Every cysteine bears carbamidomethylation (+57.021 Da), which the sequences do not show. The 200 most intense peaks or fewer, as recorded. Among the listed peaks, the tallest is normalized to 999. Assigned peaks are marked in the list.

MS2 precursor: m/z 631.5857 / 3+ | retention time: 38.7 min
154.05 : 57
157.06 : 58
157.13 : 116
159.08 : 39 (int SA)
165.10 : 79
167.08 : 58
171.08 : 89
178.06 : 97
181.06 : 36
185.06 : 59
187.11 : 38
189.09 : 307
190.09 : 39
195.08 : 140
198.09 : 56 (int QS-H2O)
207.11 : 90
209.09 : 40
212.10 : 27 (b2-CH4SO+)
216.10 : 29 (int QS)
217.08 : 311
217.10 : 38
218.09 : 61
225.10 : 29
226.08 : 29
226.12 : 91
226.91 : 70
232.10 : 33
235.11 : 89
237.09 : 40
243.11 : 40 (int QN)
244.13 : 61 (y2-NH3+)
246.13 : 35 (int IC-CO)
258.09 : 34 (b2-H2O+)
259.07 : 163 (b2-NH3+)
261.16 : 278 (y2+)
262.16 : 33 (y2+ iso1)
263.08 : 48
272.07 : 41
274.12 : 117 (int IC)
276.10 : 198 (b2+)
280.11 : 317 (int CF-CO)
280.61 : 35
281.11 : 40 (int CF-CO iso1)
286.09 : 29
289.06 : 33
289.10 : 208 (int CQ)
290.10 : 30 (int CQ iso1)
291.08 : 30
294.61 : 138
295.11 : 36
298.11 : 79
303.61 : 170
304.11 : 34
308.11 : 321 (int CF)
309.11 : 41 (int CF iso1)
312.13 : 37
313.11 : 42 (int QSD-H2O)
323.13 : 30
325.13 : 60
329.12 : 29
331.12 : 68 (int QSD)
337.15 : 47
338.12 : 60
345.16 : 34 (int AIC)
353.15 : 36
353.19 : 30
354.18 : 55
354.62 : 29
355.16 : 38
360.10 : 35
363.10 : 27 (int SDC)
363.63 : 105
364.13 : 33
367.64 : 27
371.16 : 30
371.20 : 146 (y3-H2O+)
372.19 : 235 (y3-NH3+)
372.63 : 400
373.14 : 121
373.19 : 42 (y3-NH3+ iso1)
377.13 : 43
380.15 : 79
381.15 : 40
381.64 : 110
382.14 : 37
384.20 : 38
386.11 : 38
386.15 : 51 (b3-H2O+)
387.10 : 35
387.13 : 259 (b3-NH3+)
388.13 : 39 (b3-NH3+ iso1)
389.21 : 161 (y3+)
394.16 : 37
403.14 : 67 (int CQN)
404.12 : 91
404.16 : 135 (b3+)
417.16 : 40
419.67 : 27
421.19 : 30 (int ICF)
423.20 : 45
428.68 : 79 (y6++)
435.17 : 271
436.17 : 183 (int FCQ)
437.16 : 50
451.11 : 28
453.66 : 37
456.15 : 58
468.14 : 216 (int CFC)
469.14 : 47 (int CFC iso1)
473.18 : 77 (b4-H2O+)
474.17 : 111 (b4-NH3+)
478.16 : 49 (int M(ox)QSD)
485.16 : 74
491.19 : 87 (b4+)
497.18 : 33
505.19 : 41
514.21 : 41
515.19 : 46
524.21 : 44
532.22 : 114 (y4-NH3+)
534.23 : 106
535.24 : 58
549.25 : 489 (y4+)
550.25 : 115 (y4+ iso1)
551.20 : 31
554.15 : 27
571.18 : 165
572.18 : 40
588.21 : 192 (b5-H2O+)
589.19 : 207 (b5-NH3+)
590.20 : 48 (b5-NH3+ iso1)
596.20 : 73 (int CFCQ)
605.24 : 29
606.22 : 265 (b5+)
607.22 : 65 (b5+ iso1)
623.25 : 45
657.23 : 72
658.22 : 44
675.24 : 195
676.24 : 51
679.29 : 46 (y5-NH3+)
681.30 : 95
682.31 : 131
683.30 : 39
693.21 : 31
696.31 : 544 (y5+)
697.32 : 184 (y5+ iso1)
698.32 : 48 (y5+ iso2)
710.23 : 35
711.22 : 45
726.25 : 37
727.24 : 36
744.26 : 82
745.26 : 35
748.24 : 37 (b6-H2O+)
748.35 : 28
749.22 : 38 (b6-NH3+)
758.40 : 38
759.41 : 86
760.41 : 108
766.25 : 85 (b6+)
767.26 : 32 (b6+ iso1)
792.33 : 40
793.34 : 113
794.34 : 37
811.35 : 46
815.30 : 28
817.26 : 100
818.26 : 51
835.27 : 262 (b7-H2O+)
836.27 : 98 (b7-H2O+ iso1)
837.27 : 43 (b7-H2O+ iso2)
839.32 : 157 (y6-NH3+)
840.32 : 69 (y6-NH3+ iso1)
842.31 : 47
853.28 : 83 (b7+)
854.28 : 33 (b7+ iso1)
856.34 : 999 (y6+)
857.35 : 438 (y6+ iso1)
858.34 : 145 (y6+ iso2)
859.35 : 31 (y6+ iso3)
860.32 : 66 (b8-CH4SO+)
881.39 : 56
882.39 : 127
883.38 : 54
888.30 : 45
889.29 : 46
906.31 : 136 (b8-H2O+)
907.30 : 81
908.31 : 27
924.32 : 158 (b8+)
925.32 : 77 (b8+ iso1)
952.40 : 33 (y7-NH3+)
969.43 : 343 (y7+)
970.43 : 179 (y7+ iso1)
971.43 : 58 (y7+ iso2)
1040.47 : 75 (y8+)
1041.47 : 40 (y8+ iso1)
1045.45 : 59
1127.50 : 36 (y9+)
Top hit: QM(ox)QSDCSAICFCQNK 99%
Modified residues: oxidation on M2
Formula: C73H117N23O28S4
Theoretical neutral mass: 1891.7321 Da
Bonds covered: 12 of 14

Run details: Digest: trypsin. Acquired on Orbitrap Exploris 480 with HCD.